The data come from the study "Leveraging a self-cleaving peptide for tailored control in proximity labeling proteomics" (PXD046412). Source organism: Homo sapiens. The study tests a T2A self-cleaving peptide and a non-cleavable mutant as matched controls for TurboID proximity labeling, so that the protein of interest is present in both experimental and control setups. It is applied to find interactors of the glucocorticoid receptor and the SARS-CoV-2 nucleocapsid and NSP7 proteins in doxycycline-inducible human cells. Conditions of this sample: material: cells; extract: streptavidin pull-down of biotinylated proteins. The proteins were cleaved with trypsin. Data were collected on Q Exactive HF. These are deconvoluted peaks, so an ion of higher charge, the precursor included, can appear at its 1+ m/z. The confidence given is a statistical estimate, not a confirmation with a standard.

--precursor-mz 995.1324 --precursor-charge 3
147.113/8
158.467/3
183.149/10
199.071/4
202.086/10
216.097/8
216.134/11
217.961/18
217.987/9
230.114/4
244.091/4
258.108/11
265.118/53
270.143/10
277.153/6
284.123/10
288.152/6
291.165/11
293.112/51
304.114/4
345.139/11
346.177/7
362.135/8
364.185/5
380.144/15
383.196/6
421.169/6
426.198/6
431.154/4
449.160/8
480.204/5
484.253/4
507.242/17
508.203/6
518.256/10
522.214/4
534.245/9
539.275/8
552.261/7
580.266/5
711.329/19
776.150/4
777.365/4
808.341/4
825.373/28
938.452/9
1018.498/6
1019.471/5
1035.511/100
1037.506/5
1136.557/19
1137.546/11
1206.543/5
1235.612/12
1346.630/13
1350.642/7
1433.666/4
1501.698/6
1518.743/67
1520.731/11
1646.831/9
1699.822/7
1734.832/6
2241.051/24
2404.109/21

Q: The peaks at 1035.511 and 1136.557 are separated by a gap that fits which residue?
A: They sit 101.046 apart, and that matches threonine (T) (residue mass 101.048).

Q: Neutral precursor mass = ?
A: Using (m/z − 1.00728) × 3, the mass is 2982.375 Da.

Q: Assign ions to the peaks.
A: 147.113 is y1 +K, 291.165 is y3 +GS, 507.242 is y5 +SE, 711.329 is y7 +GF, 825.373 is y8 +N, 938.452 is y9 +L, 1035.511 is y10 +P, 518.256 is y10^2+, 1136.557 is y11 +T, 1235.612 is y12 +V, 1350.642 is y13 +D, 1518.743 is y15 +PA, 1646.831 is y16 +K, 2241.051 is y21, 2404.109 is y22 +Y, 293.112 is b2 +YE, 380.144 is b3 +S, 580.266 is b5 +SL, 216.134 is y2-H2O, 808.341 is y8-NH3, 1018.498 is y10-NH3, 1501.698 is y15-NH3, 362.135 is b3-H2O, 449.160 is b4-H2O, 265.118 is a2, 552.261 is a5, 216.097 is internal SQ, 230.114 is internal QE-CO, 258.108 is internal QE, 270.143 is internal SSL-H2O, 277.153 is internal LY, 284.123 is internal PAD, 288.152 is internal SSL, 304.114 is internal ESS, 345.139 is internal SQE, 346.177 is internal SLY-H2O, 364.185 is internal SLY, 421.169 is internal QEY, 508.203 is internal YSQE

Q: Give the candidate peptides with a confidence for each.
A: YESSLYSQEYSKPADVTPLNGFSEGSK, very high

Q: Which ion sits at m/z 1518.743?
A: It is y15 at m/z 1518.743: the last 15 residues (PADVTPLNGFSEGSK), charge 1+.